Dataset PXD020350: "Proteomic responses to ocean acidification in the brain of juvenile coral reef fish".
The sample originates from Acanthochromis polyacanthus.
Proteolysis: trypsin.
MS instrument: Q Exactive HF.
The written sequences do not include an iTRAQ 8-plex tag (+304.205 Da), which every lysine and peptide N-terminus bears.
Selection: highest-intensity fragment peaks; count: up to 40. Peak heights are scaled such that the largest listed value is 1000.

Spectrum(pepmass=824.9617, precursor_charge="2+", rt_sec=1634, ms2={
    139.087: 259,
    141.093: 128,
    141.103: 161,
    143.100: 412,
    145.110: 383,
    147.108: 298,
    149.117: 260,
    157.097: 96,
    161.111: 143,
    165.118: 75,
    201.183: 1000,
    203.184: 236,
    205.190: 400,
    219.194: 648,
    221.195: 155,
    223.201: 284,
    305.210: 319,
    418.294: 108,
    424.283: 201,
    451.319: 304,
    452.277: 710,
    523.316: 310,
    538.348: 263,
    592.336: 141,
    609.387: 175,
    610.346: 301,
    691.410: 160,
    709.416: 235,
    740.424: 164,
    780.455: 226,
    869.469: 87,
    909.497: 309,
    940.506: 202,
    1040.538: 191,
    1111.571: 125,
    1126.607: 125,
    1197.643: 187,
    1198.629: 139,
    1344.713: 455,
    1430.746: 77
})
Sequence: FASVAEMASK - firm
Modifications: only the fixed ones
Elemental formula: C59[13C]14H121N17[15N]2O21S
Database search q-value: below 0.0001
Protein's organism: Acanthochromis polyacanthus
Stretches of unproven order: none
Peak identities: 305.210 = intact tag, 424.283 = a1, 451.319 = y1, 452.277 = b1, 523.316 = b2, 538.348 = y2, 592.336 = b3-H2O, 609.387 = y3, 610.346 = b3, 691.410 = b4-H2O, 709.416 = b4, 740.424 = y4, 780.455 = b5, 869.469 = y5, 909.497 = b6, 940.506 = y6, 1040.538 = b7, 1111.571 = b8, 1126.607 = y8, 1197.643 = y9